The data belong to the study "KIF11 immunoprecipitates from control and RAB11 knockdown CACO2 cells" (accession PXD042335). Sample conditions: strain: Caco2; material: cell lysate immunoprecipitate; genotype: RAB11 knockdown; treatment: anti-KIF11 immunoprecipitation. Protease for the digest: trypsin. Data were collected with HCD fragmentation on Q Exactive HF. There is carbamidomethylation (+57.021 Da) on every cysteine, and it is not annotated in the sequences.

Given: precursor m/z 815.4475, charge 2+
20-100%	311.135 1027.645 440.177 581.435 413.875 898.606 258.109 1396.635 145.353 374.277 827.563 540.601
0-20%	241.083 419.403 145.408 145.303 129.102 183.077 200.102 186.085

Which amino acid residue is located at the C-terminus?
Lysine, K.

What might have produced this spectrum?
(-17.03)-QAQEYEALLNIKVK (confidence 99%)

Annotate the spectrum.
{"y3": 374.277, "y7": 827.563, "y8": 898.606, "y9": 1027.645, "b2": 183.077, "b3": 311.135, "b4": 440.177, "y1-H2O": 129.102, "internal-AQ": 200.102, "internal-QE": 258.109}

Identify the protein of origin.
Keratin, type I cytoskeletal 18 (KRT18, P05783), residues 359 to 372.

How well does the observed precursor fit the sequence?
Against the calculated m/z of 815.4460, the error is +1.9 ppm.